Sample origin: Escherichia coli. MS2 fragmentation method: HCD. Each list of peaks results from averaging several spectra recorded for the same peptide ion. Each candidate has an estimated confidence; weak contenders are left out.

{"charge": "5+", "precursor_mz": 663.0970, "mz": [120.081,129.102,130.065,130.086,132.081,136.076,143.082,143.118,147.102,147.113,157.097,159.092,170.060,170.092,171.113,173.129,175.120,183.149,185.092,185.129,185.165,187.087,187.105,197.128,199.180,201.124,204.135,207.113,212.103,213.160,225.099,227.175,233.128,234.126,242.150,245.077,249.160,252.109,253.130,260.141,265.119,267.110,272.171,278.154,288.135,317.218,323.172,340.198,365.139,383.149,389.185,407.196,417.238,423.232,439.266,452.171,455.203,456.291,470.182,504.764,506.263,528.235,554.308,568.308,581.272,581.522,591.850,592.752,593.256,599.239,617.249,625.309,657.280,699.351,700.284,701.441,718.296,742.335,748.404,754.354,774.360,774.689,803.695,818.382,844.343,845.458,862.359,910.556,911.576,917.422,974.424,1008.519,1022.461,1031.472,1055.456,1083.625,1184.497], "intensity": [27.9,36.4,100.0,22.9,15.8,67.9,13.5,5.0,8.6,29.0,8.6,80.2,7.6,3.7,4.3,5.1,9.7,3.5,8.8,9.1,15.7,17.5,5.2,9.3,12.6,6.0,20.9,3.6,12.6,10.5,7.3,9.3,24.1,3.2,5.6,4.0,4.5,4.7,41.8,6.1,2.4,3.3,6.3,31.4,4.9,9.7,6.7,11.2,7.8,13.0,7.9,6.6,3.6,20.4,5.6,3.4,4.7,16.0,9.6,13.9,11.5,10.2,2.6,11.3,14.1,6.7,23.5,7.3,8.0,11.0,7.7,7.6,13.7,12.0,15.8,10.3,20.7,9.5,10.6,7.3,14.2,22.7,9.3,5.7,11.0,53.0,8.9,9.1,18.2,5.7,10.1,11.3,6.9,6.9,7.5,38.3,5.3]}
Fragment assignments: y1 147.11, y2 278.15, y3 407.20, y4 506.26, y6 748.40, y7 845.46, y7^2 423.23, y8 1008.52, y8^2 504.76, y15^2 974.42, y18^3 774.36, b3 383.15, b4 470.18, b5 617.25, b6 718.30, y1-H2O 129.10, y1-NH3 130.09, y2-H2O 260.14, y3-H2O 389.19, y16-NH3^2 1022.46, b3-H2O 365.14, b4-H2O 452.17, b5-H2O 599.24, b6-H2O 700.28, internal PNK 340.20, internal PNKV 439.27, internal PNKVE 568.31, internal PYLNH 625.31, internal PNKVEM 699.35, internal PYLNHE 754.35, imm. F 120.08, imm. Y 136.08, imm. W 159.09, y18^3 M+1 774.69
Candidate: NMHSFTWSPYLNHEWDEEYPNKVEMK
Probability: 99%
Not ruled out: none close
Formula: C150H207N37O45S2; Intensity explained: 47%; Cleavages seen: 13 of 25; Taxon: Escherichia coli; Stretches of unproven order: N1-H3, W7-S8, P9-L11, N12-E18, N21-K22